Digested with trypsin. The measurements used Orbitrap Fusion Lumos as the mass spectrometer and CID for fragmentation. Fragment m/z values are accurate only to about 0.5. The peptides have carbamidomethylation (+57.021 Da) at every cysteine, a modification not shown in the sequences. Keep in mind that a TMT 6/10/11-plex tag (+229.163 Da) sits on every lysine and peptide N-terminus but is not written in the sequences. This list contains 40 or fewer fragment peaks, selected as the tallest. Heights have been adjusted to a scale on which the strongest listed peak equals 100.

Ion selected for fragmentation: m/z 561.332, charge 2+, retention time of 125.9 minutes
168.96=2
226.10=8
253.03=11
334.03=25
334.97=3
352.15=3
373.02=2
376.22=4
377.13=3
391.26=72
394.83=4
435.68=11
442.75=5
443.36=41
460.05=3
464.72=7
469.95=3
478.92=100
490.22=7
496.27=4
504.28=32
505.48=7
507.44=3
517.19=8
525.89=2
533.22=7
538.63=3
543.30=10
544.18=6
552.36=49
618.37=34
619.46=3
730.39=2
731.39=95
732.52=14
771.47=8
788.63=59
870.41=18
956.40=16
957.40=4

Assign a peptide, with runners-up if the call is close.
QFLLGPAF
Confidence: 99%

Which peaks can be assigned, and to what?
y3 (334.03) | y4 (391.26) | y5 (504.28) | parent-H2O^2 (552.36) | b3 (618.37) | b3 13C (619.46) | b4 (731.39) | b4 13C (732.52) | b5-NH3 (771.47) | b5 (788.63) | b7 (956.40) | b7 13C (957.40)